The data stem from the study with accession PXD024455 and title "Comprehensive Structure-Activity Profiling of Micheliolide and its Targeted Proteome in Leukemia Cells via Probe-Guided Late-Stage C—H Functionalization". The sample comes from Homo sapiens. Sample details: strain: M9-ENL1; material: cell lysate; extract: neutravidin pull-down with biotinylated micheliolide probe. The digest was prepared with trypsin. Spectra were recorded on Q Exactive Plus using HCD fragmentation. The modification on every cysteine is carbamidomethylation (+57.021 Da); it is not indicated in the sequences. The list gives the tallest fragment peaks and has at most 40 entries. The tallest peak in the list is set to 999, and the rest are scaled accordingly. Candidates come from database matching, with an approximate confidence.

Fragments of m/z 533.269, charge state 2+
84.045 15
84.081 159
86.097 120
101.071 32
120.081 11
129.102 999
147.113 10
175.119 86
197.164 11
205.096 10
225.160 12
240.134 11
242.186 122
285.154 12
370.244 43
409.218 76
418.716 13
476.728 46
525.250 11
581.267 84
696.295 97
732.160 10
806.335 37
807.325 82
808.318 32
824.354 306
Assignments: 175.119 [y1 +R] | 409.218 [y3 +SF] | 581.267 [y5 +GD] | 696.295 [y6 +D] | 824.354 [y7 +Q] | 476.728 [y8++ +K] | 242.186 [b2 +LK] | 370.244 [b3 +Q] | 806.335 [y7-H2O] | 807.325 [y7-NH3] | 225.160 [b2-NH3] | 84.045 [imm. Q-NH3] | 84.081 [imm. K-NH3] | 86.097 [imm. L/I] | 101.071 [imm. Q] | 120.081 [imm. F]
Ranking: {"LKQDGDSFR": "99%"}
Mods: none | Elemental formula: C45H72N14O16 | Calculated mass: 1064.5251 Da | Intensity explained: 54% | Bond coverage: 6 of 8 | From protein: Cytoplasmic dynein 1 heavy chain 1 (DYNC1H1, Q14204) | Organism: Homo sapiens | Order not shown by the fragments: G5-D6, S7-F8